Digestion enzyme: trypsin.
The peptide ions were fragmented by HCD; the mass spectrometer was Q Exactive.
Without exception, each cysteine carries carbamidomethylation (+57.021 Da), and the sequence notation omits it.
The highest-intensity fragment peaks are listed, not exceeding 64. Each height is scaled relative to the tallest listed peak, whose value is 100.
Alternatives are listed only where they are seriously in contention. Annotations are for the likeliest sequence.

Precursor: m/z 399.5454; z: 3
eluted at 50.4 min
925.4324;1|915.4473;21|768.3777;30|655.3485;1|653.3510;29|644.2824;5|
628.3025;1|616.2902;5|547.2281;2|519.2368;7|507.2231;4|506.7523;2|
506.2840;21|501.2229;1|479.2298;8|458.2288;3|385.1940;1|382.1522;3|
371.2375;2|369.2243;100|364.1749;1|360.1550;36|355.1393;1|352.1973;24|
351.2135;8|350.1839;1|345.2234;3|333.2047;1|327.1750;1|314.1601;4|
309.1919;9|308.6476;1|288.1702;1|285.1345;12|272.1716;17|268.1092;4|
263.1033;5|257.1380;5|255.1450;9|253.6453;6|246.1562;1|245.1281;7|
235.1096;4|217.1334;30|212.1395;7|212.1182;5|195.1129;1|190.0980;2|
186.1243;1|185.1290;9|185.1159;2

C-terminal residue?
It is arginine (R).

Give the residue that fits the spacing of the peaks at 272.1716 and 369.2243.
A residue mass of 97.0528, that of proline (P), matches the observed gap of 97.0527.

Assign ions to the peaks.
185.1159 y3²⁺
185.1290 b2
195.1129 internal PP
217.1334 internal PF-CO
235.1096 internal FD-CO
245.1281 internal PF
253.6453 y4²⁺
255.1450 y2-NH3
257.1380 internal FH-CO
263.1033 internal FD
272.1716 y2
285.1345 internal FH
351.2135 y3-H2O
352.1973 y3-NH3
360.1550 internal PFD
369.2243 y3
458.2288 y7²⁺
506.2840 y4
506.7523 y8²⁺
507.2231 internal PFDF
547.2281 internal FDFH
644.2824 internal PFDFH
653.3510 y5
768.3777 y6
915.4473 y7

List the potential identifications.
{"IAPFDFHPPR": 0.99}

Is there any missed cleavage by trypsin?
No missed cleavages.

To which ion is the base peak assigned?
m/z 369.2243, ion y3, the last 3 residues (PPR), charge 1+.

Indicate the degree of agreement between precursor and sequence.
The calculated m/z is 399.5452, so the error is +0.5 ppm.

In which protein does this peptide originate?
60S ribosomal protein L7 (LMXM_18_0230, E9ARG0), residues 231 to 240.